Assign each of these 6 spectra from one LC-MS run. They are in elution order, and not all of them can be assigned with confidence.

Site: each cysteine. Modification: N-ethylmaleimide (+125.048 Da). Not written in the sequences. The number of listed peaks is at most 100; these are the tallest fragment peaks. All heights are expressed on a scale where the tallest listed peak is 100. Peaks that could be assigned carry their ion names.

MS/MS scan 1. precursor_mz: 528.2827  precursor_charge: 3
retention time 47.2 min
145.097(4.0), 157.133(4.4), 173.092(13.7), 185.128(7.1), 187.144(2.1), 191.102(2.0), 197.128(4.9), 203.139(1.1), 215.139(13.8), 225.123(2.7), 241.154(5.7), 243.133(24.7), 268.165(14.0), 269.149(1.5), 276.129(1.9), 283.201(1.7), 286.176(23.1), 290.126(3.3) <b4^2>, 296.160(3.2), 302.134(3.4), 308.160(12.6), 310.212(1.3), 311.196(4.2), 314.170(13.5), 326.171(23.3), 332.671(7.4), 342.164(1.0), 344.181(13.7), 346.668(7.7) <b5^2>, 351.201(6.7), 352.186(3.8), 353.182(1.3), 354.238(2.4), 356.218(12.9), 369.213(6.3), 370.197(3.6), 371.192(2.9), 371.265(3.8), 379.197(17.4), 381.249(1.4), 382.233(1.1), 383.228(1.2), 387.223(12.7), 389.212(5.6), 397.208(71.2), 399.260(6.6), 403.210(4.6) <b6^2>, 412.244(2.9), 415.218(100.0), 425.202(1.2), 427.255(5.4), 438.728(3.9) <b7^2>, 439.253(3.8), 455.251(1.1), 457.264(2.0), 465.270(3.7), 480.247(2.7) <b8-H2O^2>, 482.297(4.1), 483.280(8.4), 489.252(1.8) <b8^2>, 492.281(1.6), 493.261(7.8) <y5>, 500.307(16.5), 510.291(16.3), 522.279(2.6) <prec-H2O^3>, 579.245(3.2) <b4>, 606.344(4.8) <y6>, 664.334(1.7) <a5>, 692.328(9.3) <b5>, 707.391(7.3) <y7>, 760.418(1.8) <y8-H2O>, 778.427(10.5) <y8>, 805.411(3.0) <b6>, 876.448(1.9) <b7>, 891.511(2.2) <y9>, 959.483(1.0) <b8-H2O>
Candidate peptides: {"GRHCLIATLGSTTK": "probable"}
Calculated monoisotopic mass: 1581.8297 Da | Precursor error: -2.2 ppm | Neutral mass: 1581.826 Da

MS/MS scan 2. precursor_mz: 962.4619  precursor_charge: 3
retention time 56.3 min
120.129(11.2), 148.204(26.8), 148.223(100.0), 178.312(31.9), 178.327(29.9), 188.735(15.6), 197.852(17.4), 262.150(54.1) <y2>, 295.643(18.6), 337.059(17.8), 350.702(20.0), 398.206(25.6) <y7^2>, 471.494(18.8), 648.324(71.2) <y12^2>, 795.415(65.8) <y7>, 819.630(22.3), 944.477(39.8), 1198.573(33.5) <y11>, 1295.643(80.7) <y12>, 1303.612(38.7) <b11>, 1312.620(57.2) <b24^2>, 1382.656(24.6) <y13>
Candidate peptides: {"DWETYRPAVANISSPSSQTPHAIDSR": "uncertain"}
Neutral mass: 2884.364 Da

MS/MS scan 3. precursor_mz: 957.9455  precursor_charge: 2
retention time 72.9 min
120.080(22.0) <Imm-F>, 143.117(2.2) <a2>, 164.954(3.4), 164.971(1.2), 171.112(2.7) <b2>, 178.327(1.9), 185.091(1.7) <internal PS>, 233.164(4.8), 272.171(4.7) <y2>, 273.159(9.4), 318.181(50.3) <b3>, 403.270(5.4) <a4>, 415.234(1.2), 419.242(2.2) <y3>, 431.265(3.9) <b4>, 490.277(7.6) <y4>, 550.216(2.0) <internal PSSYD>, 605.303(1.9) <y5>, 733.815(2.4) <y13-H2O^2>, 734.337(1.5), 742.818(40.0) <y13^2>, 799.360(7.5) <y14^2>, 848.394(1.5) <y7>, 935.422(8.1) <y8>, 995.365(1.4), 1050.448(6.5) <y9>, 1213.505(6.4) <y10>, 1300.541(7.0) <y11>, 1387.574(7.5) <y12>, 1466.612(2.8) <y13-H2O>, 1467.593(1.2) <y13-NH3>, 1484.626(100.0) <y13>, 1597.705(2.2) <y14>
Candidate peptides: {"GLFIPSSYDSNEDAFPR": "secure"}
Calculated monoisotopic mass: 1913.8796 Da | Precursor error: -1.6 ppm | Neutral mass: 1913.876 Da

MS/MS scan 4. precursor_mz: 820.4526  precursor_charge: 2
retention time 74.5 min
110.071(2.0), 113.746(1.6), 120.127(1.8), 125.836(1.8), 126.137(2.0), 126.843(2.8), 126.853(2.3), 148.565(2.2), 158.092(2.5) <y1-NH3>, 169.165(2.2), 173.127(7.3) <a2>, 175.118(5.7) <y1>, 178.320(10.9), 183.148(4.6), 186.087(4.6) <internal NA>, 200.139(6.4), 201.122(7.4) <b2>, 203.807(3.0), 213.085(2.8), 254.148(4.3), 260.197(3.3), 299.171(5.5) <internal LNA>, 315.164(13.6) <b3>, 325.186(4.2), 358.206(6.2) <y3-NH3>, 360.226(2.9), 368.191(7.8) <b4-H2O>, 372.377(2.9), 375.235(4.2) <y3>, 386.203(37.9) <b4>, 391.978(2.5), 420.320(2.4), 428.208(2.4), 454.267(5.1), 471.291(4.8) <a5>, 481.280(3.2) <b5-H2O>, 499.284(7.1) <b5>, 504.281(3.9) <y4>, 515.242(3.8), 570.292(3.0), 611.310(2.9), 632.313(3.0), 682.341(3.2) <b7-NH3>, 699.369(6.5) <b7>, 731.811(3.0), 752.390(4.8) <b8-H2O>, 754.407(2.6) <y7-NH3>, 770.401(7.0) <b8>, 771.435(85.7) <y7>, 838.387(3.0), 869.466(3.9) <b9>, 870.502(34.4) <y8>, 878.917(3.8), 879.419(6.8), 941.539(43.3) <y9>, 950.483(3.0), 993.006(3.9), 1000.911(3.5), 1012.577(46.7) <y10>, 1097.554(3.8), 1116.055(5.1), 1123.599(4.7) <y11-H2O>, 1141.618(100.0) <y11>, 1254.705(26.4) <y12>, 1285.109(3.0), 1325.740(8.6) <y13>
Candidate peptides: {"SLNAIEAAVPAVELSR": "secure"}
Calculated monoisotopic mass: 1638.8941 Da | Precursor error: -2.1 ppm | Neutral mass: 1638.891 Da

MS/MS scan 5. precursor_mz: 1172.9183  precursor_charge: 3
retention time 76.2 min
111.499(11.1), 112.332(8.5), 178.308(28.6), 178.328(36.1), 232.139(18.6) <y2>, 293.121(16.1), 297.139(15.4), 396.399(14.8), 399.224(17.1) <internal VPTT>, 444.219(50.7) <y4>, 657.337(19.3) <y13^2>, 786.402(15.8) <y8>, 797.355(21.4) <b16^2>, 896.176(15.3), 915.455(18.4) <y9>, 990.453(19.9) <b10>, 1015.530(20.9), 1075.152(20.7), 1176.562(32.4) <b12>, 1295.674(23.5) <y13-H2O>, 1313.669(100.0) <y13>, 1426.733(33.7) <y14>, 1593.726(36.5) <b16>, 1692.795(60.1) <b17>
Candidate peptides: {"RMGSSGSDVLSVSSQDVPTTVLPTTVETGAIPDGR": "probable"}
Calculated monoisotopic mass: 3515.7414 Da | Precursor error: -2.4 ppm | Neutral mass: 3515.733 Da

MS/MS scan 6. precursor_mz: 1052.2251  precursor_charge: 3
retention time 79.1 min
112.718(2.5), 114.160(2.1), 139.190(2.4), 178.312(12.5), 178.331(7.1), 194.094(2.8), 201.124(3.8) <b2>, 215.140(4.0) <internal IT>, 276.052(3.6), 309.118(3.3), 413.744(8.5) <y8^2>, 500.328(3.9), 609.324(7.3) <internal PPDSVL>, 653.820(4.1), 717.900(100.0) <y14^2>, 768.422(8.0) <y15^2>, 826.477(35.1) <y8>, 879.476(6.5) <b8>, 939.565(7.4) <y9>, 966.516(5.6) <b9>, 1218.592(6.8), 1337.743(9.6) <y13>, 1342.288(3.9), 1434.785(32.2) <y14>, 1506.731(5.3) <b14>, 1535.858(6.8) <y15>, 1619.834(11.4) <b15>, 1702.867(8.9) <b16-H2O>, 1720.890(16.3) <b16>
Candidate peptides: {"TVTVEVLHSPQEDAITPPDSVLPPSSVLAR": "probable"}
Calculated monoisotopic mass: 3153.6558 Da | Precursor error: -0.7 ppm | Neutral mass: 3153.653 Da

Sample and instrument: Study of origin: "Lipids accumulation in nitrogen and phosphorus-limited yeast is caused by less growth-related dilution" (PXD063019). The study's record names Yarrowia lipolytica and Rhodotorula toruloides. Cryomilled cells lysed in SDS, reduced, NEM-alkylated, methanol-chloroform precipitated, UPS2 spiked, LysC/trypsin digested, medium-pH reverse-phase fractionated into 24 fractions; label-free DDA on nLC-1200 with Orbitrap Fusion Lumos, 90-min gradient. Sample details: strain: IFO0880; material: cells; method: label-free data-dependent acquisition, Orbitrap Fusion Lumos. Proteolysis was carried out with trypsin. Fragmentation: HCD.